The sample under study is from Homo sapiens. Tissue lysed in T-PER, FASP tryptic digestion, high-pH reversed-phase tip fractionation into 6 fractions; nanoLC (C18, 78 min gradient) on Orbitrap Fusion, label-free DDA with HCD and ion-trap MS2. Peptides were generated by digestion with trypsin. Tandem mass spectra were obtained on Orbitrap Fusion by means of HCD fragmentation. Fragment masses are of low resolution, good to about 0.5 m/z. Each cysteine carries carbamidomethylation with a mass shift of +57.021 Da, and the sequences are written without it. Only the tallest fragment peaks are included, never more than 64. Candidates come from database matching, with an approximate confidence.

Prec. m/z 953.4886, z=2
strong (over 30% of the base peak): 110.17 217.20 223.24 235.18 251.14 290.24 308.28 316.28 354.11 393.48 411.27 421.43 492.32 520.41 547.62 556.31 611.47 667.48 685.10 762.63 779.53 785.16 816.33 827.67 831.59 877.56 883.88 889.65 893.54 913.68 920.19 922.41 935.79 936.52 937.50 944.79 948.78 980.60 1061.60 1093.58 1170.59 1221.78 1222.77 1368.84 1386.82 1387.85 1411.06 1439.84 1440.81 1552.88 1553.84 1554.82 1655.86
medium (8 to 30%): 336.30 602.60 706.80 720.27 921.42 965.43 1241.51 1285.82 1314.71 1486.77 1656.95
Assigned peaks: 217.20 y2 +PT, 354.11 y3 +H, 1386.82 y12, 1655.86 y15 +GIV, 251.14 b2 +HL, 308.28 b3 +G, 421.43 b4 +I, 520.41 b5 +V, 706.80 b7 +GE, 980.60 b9 +CN, 1093.58 b10 +I, 1221.78 b11 +Q, 1368.84 b12 +F, 1439.84 b13 +A, 720.27 b13^2, 1552.88 b14 +L, 336.30 y3-H2O, 290.24 b3-H2O, 602.60 b11-H2O^2, 223.24 a2, 944.79 precursor-H2O^2, 1387.85 y12 13C, 1440.81 b13 13C, 1553.84 b14 13C, 1656.95 y15 13C
Top hit: HLGIVGECNIQFALHPT 99%
Theoretical neutral mass: 1904.9567 Da
Error: +3.1 ppm
Neutral mass: 1904.963 Da